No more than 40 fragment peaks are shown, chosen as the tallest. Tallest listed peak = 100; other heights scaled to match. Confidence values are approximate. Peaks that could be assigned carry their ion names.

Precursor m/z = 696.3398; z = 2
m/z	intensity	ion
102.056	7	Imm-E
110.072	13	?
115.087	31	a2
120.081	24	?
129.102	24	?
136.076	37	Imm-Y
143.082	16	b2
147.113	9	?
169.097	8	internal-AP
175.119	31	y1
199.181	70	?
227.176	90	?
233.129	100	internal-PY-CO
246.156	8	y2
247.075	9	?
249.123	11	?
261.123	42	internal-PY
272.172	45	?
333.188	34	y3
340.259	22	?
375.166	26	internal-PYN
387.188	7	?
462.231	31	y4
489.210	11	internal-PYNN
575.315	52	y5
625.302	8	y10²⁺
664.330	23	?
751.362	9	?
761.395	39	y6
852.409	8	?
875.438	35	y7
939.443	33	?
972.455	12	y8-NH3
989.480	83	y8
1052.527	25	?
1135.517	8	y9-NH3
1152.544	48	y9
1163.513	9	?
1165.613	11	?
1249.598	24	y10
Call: AAPYNNWLESAR
Confidence in the match: confident, 99%
Theoretical neutral mass: 1390.6630 Da | Precursor error: +1.5 ppm | Matched intensity: 61% | Backbone bonds with an ion: 10 of 11 | Observed mass: 1390.665 Da

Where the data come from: Proteins were proteolysed with trypsin. The instrument used was Q Exactive.